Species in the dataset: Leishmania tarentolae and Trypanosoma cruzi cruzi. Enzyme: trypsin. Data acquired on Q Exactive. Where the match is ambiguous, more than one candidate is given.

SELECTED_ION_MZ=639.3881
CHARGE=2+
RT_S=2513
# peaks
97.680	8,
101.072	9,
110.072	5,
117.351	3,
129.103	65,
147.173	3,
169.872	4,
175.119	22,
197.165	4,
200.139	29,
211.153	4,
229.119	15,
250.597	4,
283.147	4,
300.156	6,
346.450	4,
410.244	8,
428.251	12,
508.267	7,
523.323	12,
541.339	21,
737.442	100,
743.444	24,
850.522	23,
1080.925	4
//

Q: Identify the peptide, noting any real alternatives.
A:
#1 LDAKLPTHVKR | almost certain

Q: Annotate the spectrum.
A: y1 +R 175.119, y6 737.442, y7 +L 850.522, b2 +LD 229.119, b3 +A 300.156, b4 +K 428.251, b5 +L 541.339, b4-H2O 410.244, b5-H2O 523.323, internal AK 200.139, imm. H 110.072

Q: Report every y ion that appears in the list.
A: y1, y6 and y7.

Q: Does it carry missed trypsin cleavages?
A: Yes, 2: after K4 and K10.

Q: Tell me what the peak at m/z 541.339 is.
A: The peak at m/z 541.339 comes from b5, that is, the first 5 residues (LDAKL), charge 1+.

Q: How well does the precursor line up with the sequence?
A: With a calculated m/z of 639.3881, the error comes to +0.1 ppm.